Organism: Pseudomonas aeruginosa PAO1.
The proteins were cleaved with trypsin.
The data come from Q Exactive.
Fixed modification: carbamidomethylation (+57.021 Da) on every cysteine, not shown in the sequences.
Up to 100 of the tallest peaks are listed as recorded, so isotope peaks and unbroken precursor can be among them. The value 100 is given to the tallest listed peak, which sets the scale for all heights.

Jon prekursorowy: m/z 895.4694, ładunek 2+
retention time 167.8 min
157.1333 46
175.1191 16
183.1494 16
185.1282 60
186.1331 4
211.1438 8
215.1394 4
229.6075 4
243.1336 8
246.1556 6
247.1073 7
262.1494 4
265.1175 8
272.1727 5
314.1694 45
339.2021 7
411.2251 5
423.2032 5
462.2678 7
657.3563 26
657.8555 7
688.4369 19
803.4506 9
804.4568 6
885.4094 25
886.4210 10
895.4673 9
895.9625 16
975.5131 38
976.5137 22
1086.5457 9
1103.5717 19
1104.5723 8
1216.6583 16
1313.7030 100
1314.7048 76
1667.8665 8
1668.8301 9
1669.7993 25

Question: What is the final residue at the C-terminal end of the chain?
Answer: Arginine, R.

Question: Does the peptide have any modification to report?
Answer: None.

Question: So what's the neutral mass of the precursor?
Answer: (m/z − 1.00728) × 2 = 1788.924 Da.

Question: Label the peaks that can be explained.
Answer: y(1) +R = 175.1191, y(2) +S = 262.1494, y(4) +SL = 462.2678, y(6) +LL = 688.4369, y(7) +D = 803.4506, y(9) +GD = 975.5131, y(10) +Q = 1103.5717, y(11) +L = 1216.6583, y(12) +P = 1313.7030, y(12) 2+ = 657.3563, b(2) +AI = 185.1282, b(3) +E = 314.1694, y(10)-NH3 = 1086.5457, a(2) = 157.1333, precursor 2+ = 895.4673, internal PL-CO = 183.1494, internal PL = 211.1438, internal IE-CO = 215.1394, internal IE = 243.1336, internal PLQ = 339.2021, b(2) isotope = 186.1331, y(12) 2+ isotope = 657.8555, y(7) isotope = 804.4568, precursor 2+ isotope = 895.9625, y(9) isotope = 976.5137, y(10) isotope = 1104.5723, y(12) isotope = 1314.7048

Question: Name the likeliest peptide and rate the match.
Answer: AIEYPLQGDDLLSLSR, 0.99

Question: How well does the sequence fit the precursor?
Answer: Theoretical m/z = 895.4702, thus error = -0.9 ppm.

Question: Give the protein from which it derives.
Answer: AP endonuclease (PA2260, Q9I1L3), residues 226 to 241.